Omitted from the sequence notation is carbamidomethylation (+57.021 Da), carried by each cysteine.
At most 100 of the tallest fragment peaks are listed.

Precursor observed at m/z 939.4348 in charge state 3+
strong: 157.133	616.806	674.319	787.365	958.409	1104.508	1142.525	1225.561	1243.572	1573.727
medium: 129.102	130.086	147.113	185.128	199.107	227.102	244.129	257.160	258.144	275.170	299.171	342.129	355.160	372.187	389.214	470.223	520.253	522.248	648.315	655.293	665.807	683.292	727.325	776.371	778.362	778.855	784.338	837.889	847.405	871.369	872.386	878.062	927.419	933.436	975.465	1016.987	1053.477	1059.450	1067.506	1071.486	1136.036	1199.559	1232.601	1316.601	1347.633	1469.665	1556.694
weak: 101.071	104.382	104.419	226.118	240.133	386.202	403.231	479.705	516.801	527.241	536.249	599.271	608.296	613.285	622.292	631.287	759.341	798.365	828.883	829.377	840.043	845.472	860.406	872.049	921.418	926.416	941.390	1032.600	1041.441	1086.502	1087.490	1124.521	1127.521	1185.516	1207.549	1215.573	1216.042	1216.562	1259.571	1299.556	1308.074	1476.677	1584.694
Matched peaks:
147.113  y1+
275.170  y2+
389.214  y3+
520.253  y4+
648.315  y5+
776.371  y6+
847.405  y7+
975.465  y8+
1104.508  y9+
1232.601  y10+
616.806  y10++
1347.633  y11+
674.319  y11++
1476.677  y12+
1573.727  y13+
787.365  y13++
837.889  y14++
1016.987  y18++
1067.506  y19++
1136.036  y20++
1216.042  y21++
1259.571  y22++
840.043  y22+++
878.062  y23+++
185.128  b2+
299.171  b3+
386.202  b4+
683.292  b6+
784.338  b7+
871.369  b8+
958.409  b9+
479.705  b9++
1071.486  b10+
536.249  b10++
1142.525  b11+
1243.572  b12+
622.292  b12++
1469.665  b14+
1584.694  b15+
921.418  b17++
129.102  y1-H2O+
130.086  y1-NH3+
257.160  y2-H2O+
258.144  y2-NH3+
372.187  y3-NH3+
631.287  y5-NH3+
759.341  y6-NH3+
1086.502  y9-H2O+
1087.490  y9-NH3+
1215.573  y10-NH3+
608.296  y10-NH3++
665.807  y11-NH3++
1556.694  y13-NH3+
778.362  y13-H2O++
778.855  y13-NH3++
828.883  y14-H2O++
829.377  y14-NH3++
1127.521  y20-NH3++
1308.074  y23-NH3++
1053.477  b10-H2O+
527.241  b10-H2O++
1124.521  b11-H2O+
1225.561  b12-H2O+
613.285  b12-H2O++
157.133  a2+
655.293  a6+
933.436  precursor-H2O+++
199.107  internal TP
227.102  internal PE
244.129  internal DK
342.129  internal PED
470.223  internal PEDK
599.271  internal PEDKE
727.325  internal PEDKEQ
101.071  Q immonium
Possible peptides:
#1 AINSCHTSSLATPEDKEQAQQMNQK, probability 99%
Mods: only the fixed ones
Monoisotopic mass: 2815.2865 Da
Error: -1.4 ppm
Intensity explained: 87%
Protein match: Prolactin (PRL, P01236)
Observed mass: 2815.283 Da

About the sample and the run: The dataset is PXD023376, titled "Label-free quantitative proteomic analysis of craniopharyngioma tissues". The origin of the sample is Homo sapiens. Cleaved with trypsin. Run on Q Exactive Plus, fragmented with HCD.